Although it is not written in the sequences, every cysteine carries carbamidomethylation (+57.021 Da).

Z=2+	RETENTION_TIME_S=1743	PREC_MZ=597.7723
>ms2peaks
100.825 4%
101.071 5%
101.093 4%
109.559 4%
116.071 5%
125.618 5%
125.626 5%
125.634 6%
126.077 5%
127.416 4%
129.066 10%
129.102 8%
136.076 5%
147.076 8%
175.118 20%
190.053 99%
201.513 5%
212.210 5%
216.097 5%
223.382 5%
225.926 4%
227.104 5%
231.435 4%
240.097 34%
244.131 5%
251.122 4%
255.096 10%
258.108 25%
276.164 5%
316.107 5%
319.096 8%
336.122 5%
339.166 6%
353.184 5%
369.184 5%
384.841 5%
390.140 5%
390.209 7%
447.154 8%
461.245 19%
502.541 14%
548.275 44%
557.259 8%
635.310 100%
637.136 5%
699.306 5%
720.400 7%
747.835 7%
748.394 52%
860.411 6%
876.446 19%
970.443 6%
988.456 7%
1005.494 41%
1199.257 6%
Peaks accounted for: y1 at 175.118, y2 at 276.164, y3 at 390.209, y4 at 461.245, y5 at 548.275, y6 at 635.310, y7 at 748.394, y8 at 876.446, y9 at 1005.494, b1 at 190.053, b2 at 319.096, b3 at 447.154, b2-CH4SO at 255.096, int(NT) at 216.097, int(EQ-H2O) at 240.097, int(EQ) at 258.108, imm Q at 101.071
Best hit: (ac)-M(ox)EQLSSANTR
Probability: 99%
Not ruled out: -
Chemical formula: C46H79N15O20S; Precursor error: -3.9 ppm; Share of listed intensity explained: 69%; Bonds covered: 9 of 9; Taxon: Homo sapiens; Measured neutral mass: 1193.530 Da; Order taken from the database: none

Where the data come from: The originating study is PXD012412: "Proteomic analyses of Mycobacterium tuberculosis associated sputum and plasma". Organisms in this study: Mycobacterium tuberculosis and Homo sapiens. Sample conditions: extract: FASP tryptic digest. The digest was prepared with trypsin. Spectra were acquired by HCD fragmentation; the instrument was Q Exactive.